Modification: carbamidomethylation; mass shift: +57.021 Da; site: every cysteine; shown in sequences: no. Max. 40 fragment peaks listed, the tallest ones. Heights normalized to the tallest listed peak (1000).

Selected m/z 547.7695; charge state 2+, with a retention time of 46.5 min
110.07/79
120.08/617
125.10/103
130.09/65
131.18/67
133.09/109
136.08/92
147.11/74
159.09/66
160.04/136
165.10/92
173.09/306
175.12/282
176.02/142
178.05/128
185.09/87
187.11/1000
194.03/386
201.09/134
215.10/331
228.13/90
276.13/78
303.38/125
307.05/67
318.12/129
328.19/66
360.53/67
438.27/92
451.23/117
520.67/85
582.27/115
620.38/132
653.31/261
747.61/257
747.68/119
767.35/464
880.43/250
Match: DVINAMFER
ID confidence: 99%
Other possibilities: none close
Mods: none
Molecular formula: C47H75N13O15S
Monoisotopic mass: 1093.5226 Da
Mass error: +1.7 ppm
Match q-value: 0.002
Observed mass: 1093.524 Da
Stretches of unproven order: D1-V2, F7-E8
Interpreted peaks: 120.08 immonium F; 175.12 y1; 187.11 a2; 215.10 b2; 228.13 IN internal; 328.19 b3; 451.23 y3; 582.27 y4; 653.31 y5; 767.35 y6; 880.43 y7

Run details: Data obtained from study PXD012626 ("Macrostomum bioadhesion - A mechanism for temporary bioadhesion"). The biological source of the sample is Macrostomum lignano. Sample details: strain: DV1; material: tail tissue; extract: deglycosylated. Digest: trypsin. How were the spectra acquired? On Q Exactive, using HCD.